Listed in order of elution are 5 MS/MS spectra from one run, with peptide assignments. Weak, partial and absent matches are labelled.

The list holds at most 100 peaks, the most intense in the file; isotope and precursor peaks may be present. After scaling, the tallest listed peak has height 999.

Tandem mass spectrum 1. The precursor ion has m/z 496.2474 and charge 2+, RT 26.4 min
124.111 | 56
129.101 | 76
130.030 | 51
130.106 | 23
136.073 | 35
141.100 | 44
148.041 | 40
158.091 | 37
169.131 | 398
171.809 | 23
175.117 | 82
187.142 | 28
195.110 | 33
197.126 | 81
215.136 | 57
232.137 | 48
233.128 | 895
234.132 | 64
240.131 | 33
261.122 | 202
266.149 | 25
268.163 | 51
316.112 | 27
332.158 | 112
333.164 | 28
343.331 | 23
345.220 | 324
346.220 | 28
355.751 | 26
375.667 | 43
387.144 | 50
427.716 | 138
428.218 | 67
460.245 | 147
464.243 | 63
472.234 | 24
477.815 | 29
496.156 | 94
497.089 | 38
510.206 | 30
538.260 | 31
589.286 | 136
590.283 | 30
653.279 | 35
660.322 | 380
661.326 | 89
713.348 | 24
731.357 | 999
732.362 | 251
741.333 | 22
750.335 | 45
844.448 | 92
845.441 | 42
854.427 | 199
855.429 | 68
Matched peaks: 175.117 y1 +R, 232.137 y2 +G, 345.220 y3 +I, 460.245 y4 +D, 589.286 y5 +E, 660.322 y6 +A, 731.357 y7 +A, 844.448 y8 +I, 261.122 b2 +M(ox)I, 332.158 b3 +A, 158.091 y1-NH3, 713.348 y7-H2O, 197.126 b2-CH4SO, 268.163 b3-CH4SO, 233.128 a2, 464.243 precursor-CH4SO^2, 316.112 internal AED, 387.144 internal AAED, 234.132 a2 M+1, 333.164 b3 M+1, 346.220 y3 M+1, 661.326 y6 M+1, 732.362 y7 M+1
Sequences that fit:
* M(ox)IAAEDIGR, 99%
Modified residues: oxidation on M1
Theoretical neutral mass: 990.4804 Da

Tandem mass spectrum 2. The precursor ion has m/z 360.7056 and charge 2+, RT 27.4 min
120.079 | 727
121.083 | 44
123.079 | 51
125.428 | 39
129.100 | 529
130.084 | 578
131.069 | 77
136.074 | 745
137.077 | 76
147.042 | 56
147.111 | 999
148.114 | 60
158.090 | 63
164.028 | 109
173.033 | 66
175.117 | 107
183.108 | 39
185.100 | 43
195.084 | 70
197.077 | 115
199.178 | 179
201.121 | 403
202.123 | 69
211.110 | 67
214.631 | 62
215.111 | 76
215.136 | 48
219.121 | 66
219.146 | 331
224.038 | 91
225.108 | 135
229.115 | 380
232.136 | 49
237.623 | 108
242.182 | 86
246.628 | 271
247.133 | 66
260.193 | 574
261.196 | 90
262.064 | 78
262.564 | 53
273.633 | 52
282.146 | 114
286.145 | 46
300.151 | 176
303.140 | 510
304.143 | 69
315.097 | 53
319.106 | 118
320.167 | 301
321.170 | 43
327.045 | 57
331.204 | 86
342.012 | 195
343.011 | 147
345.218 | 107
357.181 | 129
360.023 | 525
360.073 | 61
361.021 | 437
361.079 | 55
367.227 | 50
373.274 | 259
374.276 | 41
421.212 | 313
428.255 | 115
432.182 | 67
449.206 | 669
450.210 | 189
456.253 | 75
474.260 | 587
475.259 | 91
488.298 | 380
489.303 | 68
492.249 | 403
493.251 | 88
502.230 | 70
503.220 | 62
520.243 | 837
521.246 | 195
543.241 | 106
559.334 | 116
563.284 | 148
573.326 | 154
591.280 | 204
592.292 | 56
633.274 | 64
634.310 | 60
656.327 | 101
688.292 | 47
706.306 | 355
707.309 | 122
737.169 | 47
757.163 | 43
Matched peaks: nothing assigned
Sequences that fit: no confident match

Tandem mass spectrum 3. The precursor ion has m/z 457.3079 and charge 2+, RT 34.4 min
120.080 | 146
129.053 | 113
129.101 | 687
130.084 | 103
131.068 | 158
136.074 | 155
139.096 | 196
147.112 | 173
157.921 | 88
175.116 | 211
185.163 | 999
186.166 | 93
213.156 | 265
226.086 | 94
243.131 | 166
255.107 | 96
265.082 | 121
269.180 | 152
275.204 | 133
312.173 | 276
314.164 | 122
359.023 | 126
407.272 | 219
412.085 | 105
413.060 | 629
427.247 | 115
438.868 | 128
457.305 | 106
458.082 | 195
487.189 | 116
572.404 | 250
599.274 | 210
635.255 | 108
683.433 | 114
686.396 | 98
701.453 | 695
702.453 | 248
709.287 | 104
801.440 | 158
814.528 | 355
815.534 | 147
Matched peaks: 147.112 y1 +K, 275.204 y2 +K, 572.404 y5 +LAL, 701.453 y6 +E, 814.528 y7 +L, 213.156 b2 +VL, 129.101 y1-H2O, 130.084 y1-NH3, 683.433 y6-H2O, 185.163 a2, 457.305 precursor^2, 427.247 internal LELA, 186.166 a2 M+1, 702.453 y6 M+1, 815.534 y7 M+1
Sequences that fit:
* VLELALKK, 90%
Modified residues: none
Theoretical neutral mass: 912.6008 Da

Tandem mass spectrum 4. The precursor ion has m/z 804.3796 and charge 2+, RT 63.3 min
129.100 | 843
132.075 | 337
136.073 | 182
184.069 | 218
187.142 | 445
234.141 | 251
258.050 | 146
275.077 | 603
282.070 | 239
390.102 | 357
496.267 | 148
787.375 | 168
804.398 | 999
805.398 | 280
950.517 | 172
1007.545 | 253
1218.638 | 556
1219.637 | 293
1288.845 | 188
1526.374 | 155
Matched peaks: 234.141 y2 +SK, 496.267 y4 +YV, 950.517 y8, 1007.545 y9 +G, 1218.638 y11 +PN, 275.077 b2 +NC(cam), 390.102 b3 +D, 129.100 y1-H2O, 258.050 b2-NH3, 136.073 immonium Y, 1219.637 y11 M+1
Sequences that fit:
* NC(cam)DPNGPLMLYVSK, 90%
Modified residues: carbamidomethylation on C2
Theoretical neutral mass: 1606.7483 Da
From protein: Elongation factor 2 (LOS1, Q9ASR1)

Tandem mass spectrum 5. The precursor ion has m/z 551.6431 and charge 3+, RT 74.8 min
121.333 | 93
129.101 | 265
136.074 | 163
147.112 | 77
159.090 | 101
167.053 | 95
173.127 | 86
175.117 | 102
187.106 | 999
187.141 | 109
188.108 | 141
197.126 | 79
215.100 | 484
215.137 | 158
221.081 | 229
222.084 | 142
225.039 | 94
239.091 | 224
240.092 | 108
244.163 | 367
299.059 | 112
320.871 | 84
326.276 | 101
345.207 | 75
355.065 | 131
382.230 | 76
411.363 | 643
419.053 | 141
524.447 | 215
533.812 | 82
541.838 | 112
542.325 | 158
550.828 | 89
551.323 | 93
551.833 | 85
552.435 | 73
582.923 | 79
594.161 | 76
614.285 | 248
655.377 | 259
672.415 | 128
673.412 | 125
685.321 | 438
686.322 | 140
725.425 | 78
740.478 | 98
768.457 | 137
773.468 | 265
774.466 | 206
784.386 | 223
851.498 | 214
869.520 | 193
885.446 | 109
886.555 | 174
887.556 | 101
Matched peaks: 175.117 y1 +R, 614.285 y4 +EYF, 685.321 y5 +A, 784.386 y6 +V, 885.446 y7 +T, 655.377 b7, 768.457 b8 +L, 869.520 b9 +T, 851.498 b9-H2O, 136.074 immonium Y, 686.322 y5 M+1
Sequences that fit:
* ARVGLTGLTVAEYFR, 90%
Modified residues: none
Theoretical neutral mass: 1651.9046 Da

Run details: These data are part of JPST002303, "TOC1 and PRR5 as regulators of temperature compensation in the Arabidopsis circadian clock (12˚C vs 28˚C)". The biological source of the sample is Arabidopsis thaliana. Proteins were digested with trypsin. Mass spectrometer Orbitrap Exploris 480, fragmentation HCD.